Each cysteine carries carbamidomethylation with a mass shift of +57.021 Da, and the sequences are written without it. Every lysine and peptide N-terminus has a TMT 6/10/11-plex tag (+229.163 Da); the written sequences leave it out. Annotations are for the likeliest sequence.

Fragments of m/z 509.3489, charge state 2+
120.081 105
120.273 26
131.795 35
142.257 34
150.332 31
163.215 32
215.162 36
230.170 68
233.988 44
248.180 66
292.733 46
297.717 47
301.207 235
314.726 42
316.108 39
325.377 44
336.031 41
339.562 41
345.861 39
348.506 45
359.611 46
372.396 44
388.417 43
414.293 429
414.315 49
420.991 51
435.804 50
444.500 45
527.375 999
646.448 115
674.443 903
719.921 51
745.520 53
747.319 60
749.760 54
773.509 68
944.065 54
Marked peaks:
301.207	b1
414.293	b2
527.375	b3
674.443	b4
773.509	b5
646.448	a4
745.520	a5
120.081	imm(F)
230.170	intact tag
Proposed peptide: ALLFVIL
Confidence in the match: tentative
Lower-ranked matches: ALLFVLL (speculative)

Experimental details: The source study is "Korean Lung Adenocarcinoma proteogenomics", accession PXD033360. The specimen is from Homo sapiens. The sample: material: lung tissue; clinical group: never-smoker lung adenocarcinoma without EGFR or ALK alteration; extract: tryptic peptides, high-pH reversed-phase fraction, global proteome; fraction: 16. Protease used: trypsin. MS instrument: Q Exactive | fragmentation: HCD.